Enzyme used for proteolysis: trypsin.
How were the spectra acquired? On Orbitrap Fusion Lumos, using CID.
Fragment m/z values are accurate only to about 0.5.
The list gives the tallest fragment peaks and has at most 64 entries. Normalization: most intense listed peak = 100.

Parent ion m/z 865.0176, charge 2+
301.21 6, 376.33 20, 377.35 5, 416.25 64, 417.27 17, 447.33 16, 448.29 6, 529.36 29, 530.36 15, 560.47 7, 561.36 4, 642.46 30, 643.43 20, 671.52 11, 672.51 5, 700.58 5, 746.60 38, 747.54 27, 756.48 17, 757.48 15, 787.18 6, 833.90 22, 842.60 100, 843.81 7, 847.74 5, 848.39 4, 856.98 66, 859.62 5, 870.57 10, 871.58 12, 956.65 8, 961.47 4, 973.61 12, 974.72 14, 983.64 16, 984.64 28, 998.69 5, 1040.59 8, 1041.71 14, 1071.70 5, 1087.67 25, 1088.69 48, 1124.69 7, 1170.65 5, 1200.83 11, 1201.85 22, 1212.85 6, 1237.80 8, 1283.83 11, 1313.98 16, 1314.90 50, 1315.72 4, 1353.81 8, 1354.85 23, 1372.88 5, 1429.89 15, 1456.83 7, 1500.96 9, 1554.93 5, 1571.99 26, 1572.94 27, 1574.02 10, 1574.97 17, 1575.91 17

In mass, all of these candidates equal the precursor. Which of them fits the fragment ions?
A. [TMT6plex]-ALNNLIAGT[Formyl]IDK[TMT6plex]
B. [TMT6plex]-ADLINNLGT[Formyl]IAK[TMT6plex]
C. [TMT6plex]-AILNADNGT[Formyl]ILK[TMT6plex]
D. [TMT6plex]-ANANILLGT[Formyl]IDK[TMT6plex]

Best fit: B
Matched b and y fragment ions: 8 for A, 18 for B, 6 for C and 4 for D.

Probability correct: 0.90
Interpreted peaks: [(301.21, "b1"), (376.33, "y1"), (377.35, "y1 isotope"), (416.25, "b2"), (417.27, "b2 isotope"), (447.33, "y2"), (448.29, "y2 isotope"), (529.36, "b3"), (560.47, "y3"), (642.46, "b4"), (671.52, "y4-H2O"), (746.60, "y5"), (756.48, "b5"), (842.60, "y6-NH3"), (856.98, "precursor-NH3++"), (859.62, "y6"), (870.57, "b6"), (956.65, "y7-NH3"), (973.61, "y7"), (983.64, "b7"), (1040.59, "b8"), (1087.67, "y8"), (1200.83, "y9"), (1313.98, "y10"), (1353.81, "b11")]